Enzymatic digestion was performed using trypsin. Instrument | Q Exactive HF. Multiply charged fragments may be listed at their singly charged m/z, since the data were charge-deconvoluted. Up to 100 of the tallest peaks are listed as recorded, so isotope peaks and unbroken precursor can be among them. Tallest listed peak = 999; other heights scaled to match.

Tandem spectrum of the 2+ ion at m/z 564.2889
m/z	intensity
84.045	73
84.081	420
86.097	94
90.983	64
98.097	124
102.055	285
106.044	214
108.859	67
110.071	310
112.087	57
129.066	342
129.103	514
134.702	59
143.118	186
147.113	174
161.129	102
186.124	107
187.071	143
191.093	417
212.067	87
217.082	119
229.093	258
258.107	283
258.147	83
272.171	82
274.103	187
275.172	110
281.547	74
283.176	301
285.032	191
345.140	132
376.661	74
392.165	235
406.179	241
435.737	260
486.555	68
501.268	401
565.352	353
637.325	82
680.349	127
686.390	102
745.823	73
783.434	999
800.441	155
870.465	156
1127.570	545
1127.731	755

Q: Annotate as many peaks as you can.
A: 147.113 -> y1, 275.172 -> y2, 501.268 -> y4, 686.390 -> y6, 783.434 -> y7, 870.465 -> y8, 435.737 -> y8^2, 129.066 -> b2, 258.107 -> b3, 345.140 -> b4, 129.103 -> y1-H2O, 258.147 -> y2-NH3, 1127.570 -> precursor, 274.103 -> internal GES, 283.176 -> internal PGK, 637.325 -> internal PGKPEQ, 84.045 -> imm. E-H2O, 84.081 -> imm. K-NH3, 102.055 -> imm. E

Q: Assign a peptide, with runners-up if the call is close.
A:
1. AGESPGKPEQK | 99%

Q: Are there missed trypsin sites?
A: Zero missed sites.

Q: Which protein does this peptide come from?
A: D-alanyl-D-alanine carboxypeptidase DacF (dacF, A0ABY3Z4N3), residues 2 to 12.

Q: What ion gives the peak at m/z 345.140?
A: The signal at m/z 345.140 is annotated b4: the first 4 residues (AGES), charge 1+.